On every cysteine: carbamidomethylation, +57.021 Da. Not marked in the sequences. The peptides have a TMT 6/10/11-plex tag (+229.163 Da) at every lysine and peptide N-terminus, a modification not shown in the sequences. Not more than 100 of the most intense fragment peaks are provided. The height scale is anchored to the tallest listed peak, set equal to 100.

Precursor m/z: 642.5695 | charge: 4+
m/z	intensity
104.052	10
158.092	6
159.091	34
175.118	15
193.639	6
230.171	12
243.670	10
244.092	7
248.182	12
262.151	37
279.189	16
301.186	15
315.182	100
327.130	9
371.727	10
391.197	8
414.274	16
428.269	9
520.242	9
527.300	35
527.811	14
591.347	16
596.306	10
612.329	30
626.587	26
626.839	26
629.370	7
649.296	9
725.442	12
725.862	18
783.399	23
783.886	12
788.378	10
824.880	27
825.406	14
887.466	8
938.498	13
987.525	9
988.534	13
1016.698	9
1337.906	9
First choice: RQDLLM[Oxidation]DQMWTVREEESR - 0.75 / RQDLLMDQM[Oxidation]WTVREEESR - 0.25
Annotated peaks for the first candidate:
mz,ion
104.052,imm(M)
158.092,y1-NH3
159.091,imm(W)
175.118,y1
193.639,b1 2+
230.171,cleaved tag
244.092,int QD
262.151,y2
315.182,b3 2+
371.727,b4 2+
391.197,y3
428.269,b5 2+
520.242,y4
596.306,y9 2+
612.329,b3-NH3
629.370,b3
649.296,y5
725.442,b4-NH3
725.862,y11 2+
788.378,y6-NH3
987.525,y8-H2O

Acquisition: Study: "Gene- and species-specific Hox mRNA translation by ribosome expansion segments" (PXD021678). Species: Mus musculus. The sample: strain: FVB; material: embryo lysate; time: embryonic day 11.5; extract: 4xS1m aptamer RNA pulldown, RNase A eluate. Protease: trypsin. Precursors were fragmented using HCD; instrument: LTQ Orbitrap Elite.